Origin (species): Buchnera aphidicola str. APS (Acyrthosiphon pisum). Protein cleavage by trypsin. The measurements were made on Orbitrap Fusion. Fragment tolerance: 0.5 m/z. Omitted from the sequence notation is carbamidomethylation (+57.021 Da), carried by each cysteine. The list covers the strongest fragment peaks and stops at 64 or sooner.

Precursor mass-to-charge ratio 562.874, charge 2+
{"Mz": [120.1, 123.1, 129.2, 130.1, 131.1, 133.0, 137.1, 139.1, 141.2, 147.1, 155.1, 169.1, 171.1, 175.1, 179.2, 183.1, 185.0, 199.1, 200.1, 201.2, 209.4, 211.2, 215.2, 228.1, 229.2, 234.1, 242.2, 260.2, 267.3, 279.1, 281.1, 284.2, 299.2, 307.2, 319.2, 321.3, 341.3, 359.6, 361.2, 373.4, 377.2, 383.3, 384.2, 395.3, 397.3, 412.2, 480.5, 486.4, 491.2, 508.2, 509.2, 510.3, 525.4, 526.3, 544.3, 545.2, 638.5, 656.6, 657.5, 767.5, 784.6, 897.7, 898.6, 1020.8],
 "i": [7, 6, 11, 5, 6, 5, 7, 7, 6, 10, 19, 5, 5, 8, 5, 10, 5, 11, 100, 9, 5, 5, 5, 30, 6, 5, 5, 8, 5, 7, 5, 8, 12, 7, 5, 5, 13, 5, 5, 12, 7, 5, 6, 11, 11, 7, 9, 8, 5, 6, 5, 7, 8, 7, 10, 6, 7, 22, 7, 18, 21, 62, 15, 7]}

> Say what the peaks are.
147.1 (y1), 260.2 (y2), 373.4 (y3), 486.4 (y4), 656.6 (y6), 784.6 (y7), 897.7 (y8), 228.1 (b2), 341.3 (b3), 526.3 (b5), 129.2 (y1-H2O), 242.2 (y2-H2O), 638.5 (y6-H2O), 767.5 (y7-NH3), 211.2 (b2-NH3), 200.1 (a2), 657.5 (y6 iso1), 898.6 (y8 iso1)

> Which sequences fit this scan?
NIIQGILLLK, secure